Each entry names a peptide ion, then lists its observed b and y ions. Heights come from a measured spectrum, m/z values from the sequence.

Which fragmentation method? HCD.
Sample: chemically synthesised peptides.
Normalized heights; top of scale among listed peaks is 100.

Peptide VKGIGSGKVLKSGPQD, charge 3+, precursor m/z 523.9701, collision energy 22
-----
134.045   4.0 [y1+]
228.171   21.0 [b2+]
359.156   1.0 [y3+]
364.227   5.0 [b8++]
398.276   2.0 [b4+]
413.761   8.0 [b9++]
422.232   5.0 [y8++]
470.303   7.0 [b10++]
503.210   2.0 [y5+]
534.350   3.0 [b11++]
586.817   9.0 [y12++]
599.351   2.0 [b7+]
606.377   1.0 [b13++]
631.305   4.0 [y6+]
643.359   3.0 [y13++]
671.870   100.0 [y14++]
718.933   5.0 [b15++]
727.446   4.0 [b8+]
735.917   7.0 [y15++]
744.389   6.0 [y7+]
843.457   4.0 [y8+]
-----

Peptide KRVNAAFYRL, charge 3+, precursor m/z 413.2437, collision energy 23
-----
285.180   8.9 [b5++]
288.203   2.2 [y2+]
299.671   15.6 [y4++]
320.698   17.8 [b6++]
335.190   2.2 [y5++]
394.232   4.4 [b7++]
451.266   44.4 [y3+]
498.315   4.4 [b4+]
555.314   6.7 [y9++]
569.352   8.9 [b5+]
598.335   100.0 [y4+]
640.389   6.7 [b6+]
669.372   20.0 [y5+]
740.409   2.2 [y6+]
-----

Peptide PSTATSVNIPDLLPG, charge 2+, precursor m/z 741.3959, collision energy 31
-----
173.092   100.0 [y2+]
185.092   1.0 [b2+]
286.140   1.0 [b3+]
286.176   5.0 [y3+]
357.177   2.0 [b4+]
458.225   3.0 [b5+]
545.257   2.0 [b6+]
611.340   3.0 [y6+]
644.325   3.0 [b7+]
758.368   9.0 [b8+]
871.452   27.0 [b9+]
1083.532   10.0 [b11+]
1196.616   8.0 [b12+]
1309.700   6.0 [b13+]
-----

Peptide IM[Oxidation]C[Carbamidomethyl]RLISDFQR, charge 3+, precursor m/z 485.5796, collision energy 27
-----
175.119   4.0 [y1+]
261.127   5.0 [b2+]
289.133   7.0 [b4++]
303.178   3.0 [y2+]
326.656   2.0 [y5++]
345.675   11.0 [b5++]
402.217   6.0 [b6++]
445.733   2.0 [b7++]
450.246   18.0 [y3+]
503.246   2.0 [b8++]
517.791   3.0 [y8++]
565.273   11.0 [y4+]
577.258   4.0 [b4+]
597.806   67.0 [y9++]
652.305   48.0 [y5+]
671.324   100.0 [y10++]
690.343   15.0 [b5+]
765.389   5.0 [y6+]
803.427   3.0 [b6+]
1005.486   1.0 [b8+]
-----

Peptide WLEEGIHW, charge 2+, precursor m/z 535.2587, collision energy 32
-----
205.097   8.0 [y1+]
300.171   17.0 [b2+]
342.156   100.0 [y2+]
455.240   4.0 [y3+]
512.262   26.0 [y4+]
641.304   26.0 [y5+]
770.347   71.0 [y6+]
865.420   8.0 [b7+]
883.431   59.0 [y7+]
-----

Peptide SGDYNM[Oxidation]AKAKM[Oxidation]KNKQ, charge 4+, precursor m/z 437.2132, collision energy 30
-----
145.061   100.0 [b2+]
147.076   62.0 [y1+]
260.088   29.6 [b3+]
275.171   15.5 [y2+]
332.676   7.0 [y5++]
389.214   15.5 [y3+]
432.242   14.1 [y7++]
441.901   23.9 [y11+++]
496.255   85.9 [y12+++]
531.808   39.4 [y9++]
534.597   67.6 [y13+++]
553.604   90.1 [y14+++]
605.326   39.4 [y10++]
662.347   91.6 [y11++]
743.879   31.0 [y12++]
-----

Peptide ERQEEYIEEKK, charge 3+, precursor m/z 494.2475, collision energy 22
-----
147.113   8.0 [y1+]
202.629   2.0 [y3++]
267.150   5.0 [y4++]
272.130   3.0 [b4++]
275.208   37.0 [y2+]
286.151   2.0 [b2+]
323.692   26.0 [y5++]
336.651   19.0 [b5++]
404.250   16.0 [y3+]
405.224   45.0 [y6++]
414.210   3.0 [b3+]
418.183   27.0 [b6++]
469.745   11.0 [y7++]
474.725   16.0 [b7++]
533.293   100.0 [y4+]
539.246   14.0 [b8++]
543.252   21.0 [b4+]
598.296   3.0 [y9++]
603.767   17.0 [b9++]
646.377   60.0 [y5+]
667.815   5.0 [b10++]
672.295   76.0 [b5+]
809.440   26.0 [y6+]
835.358   71.0 [b6+]
938.483   3.0 [y7+]
948.442   12.0 [b7+]
1077.485   6.0 [b8+]
1206.527   5.0 [b9+]
-----

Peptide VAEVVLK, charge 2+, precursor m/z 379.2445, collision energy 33
-----
147.113   49.0 [y1+]
171.113   41.0 [b2+]
260.197   85.0 [y2+]
300.155   100.0 [b3+]
359.265   43.0 [y3+]
399.224   48.0 [b4+]
458.334   28.0 [y4+]
587.376   46.0 [y5+]
658.413   97.0 [y6+]
-----